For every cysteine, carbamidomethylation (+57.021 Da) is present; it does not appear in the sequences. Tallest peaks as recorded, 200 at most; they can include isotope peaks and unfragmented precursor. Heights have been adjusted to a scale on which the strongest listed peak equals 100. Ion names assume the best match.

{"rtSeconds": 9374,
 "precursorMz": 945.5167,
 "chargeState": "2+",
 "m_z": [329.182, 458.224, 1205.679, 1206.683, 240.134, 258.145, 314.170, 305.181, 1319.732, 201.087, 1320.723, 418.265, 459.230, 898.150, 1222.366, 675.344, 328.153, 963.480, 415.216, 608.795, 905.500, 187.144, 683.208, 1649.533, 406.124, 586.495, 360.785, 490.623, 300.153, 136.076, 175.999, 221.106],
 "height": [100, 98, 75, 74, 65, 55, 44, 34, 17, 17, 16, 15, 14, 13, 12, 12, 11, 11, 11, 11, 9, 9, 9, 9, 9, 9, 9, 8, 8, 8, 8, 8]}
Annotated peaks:
int. AE: 201.087
b2-H2O: 240.134
b2: 258.145
y3: 305.181
int. LAE: 314.170
int. PET: 328.153
b3: 329.182
y4: 418.265
b4: 458.224
b4 13C: 459.230
y11: 1205.679
y11 13C: 1206.683
y12: 1319.732
Putative peptide: [Carbamyl]-TLAELNPETSLFIIASK
Reliability: weak, 40%
Competing matches: -

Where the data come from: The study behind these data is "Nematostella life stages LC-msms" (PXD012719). The specimen is from Nematostella vectensis. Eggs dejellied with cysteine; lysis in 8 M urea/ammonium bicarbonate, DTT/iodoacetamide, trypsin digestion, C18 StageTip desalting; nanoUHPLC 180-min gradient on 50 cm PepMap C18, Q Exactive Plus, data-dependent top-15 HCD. The protease here was trypsin. Precursors were fragmented using HCD.